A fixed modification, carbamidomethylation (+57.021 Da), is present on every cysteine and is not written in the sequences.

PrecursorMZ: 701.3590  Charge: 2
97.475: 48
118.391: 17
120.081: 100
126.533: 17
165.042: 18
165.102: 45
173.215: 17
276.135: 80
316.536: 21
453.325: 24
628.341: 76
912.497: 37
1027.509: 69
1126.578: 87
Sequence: FQVDGNLPVEQR, very likely, 90%
PTMs: none
Elemental formula: C61H96N18O20
Theoretical neutral mass: 1400.7048 Da
Precursor error: -1.0 ppm
Intensity explained: 68%
From protein: Mitochondrial carrier protein (GSPATT00030193001, A0BLZ2)
Measured neutral mass: 1400.703 Da
Fragment assignments:
97.475: 48 "none"
118.391: 17 "none"
120.081: 100 "Imm-F"
126.533: 17 "none"
165.042: 18 "none"
165.102: 45 "none"
173.215: 17 "none"
276.135: 80 "b2"
316.536: 21 "none"
453.325: 24 "none"
628.341: 76 "y5"
912.497: 37 "y8"
1027.509: 69 "y9"
1126.578: 87 "y10"

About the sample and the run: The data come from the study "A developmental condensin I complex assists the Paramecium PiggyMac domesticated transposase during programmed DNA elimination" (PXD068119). Sampled organism(s): Paramecium tetraurelia. Digested with trypsin. Instrument = timsTOF Pro 2.